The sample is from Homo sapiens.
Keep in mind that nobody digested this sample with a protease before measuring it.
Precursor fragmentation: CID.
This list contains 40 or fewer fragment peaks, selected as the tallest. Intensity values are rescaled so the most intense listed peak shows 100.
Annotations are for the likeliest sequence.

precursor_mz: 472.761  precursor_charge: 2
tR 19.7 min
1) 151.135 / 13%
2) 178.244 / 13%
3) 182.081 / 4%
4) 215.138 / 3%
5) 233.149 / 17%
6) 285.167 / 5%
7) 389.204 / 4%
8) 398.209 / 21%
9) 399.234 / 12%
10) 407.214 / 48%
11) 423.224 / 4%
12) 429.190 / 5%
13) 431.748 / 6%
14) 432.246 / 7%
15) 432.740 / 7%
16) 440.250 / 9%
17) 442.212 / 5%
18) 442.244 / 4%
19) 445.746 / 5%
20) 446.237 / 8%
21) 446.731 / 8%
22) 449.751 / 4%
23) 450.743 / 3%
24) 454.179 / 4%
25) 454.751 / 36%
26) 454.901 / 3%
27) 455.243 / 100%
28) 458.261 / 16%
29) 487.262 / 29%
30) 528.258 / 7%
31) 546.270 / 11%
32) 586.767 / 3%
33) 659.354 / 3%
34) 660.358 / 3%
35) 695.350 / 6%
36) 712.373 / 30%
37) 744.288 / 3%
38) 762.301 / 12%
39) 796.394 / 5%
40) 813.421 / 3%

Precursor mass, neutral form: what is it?
Taking the proton mass 1.00728 off the m/z and then multiplying by 2 gives 943.507 Da.

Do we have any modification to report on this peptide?
No modifications to list.

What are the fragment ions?
233.149: y_2 | 458.261: y_4 | 660.358: y_6 | 285.167: b_2 | 487.262: b_4 | 712.373: b_6 | 813.421: b_7 | 407.214: b_7^2+ | 215.138: y_2-H2O | 440.250: y_4-H2O | 695.350: b_6-NH3 | 796.394: b_7-NH3 | 398.209: b_7-H2O^2+

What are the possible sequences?
QRTTPQTL [0.95]

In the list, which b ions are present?
b2, b4, b6 and b7.

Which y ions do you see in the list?
y2, y4 and y6.